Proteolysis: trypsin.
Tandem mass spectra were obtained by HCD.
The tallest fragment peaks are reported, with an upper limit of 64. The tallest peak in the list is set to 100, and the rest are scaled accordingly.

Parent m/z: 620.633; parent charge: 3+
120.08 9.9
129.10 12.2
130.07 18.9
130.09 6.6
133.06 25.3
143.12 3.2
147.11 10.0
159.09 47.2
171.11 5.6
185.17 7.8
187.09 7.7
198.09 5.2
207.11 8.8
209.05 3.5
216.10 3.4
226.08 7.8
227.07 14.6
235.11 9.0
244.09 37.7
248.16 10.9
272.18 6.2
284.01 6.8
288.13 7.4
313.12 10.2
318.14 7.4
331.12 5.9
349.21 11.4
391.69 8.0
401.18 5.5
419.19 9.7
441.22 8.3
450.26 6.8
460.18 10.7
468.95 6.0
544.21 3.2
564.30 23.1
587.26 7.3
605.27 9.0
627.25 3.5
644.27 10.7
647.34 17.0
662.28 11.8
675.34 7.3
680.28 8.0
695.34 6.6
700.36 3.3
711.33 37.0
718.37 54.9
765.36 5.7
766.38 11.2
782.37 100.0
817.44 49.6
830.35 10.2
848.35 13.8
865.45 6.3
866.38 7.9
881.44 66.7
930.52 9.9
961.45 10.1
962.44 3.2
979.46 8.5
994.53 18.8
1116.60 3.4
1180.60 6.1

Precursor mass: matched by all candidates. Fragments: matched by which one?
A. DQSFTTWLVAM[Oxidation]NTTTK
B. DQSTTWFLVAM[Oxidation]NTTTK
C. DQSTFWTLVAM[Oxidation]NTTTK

A, which is DQSFTTWLVAM[Oxidation]NTTTK. Looking at matched b and y ions, we get 17 for A, 15 for B and 15 for C.

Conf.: 0.99
Ion assignments: 120.08 = Imm-F; 129.10 = y1-H2O; 130.09 = y1-NH3; 143.12 = int. VA-CO; 147.11 = y1; 159.09 = Imm-W; 171.11 = int. VA; 207.11 = int. SF-CO; 216.10 = a2; 226.08 = b2-H2O; 227.07 = b2-NH3; 235.11 = int. SF; 244.09 = b2; 248.16 = y2; 288.13 = int. TW; 313.12 = b3-H2O; 331.12 = b3; 349.21 = y3; 391.69 = y7²⁺; 441.22 = y8²⁺; 450.26 = y4; 460.18 = b4-H2O; 564.30 = y5; 647.34 = y6-CH4SO; 662.28 = b6-H2O; 680.28 = b6; 711.33 = y6; 718.37 = y7-CH4SO; 782.37 = y7; 817.44 = y8-CH4SO; 848.35 = b7-H2O; 866.38 = b7; 881.44 = y8; 930.52 = y9-CH4SO; 961.45 = b8-H2O; 962.44 = b8-NH3; 979.46 = b8; 994.53 = y9; 1116.60 = y10-CH4SO; 1180.60 = y10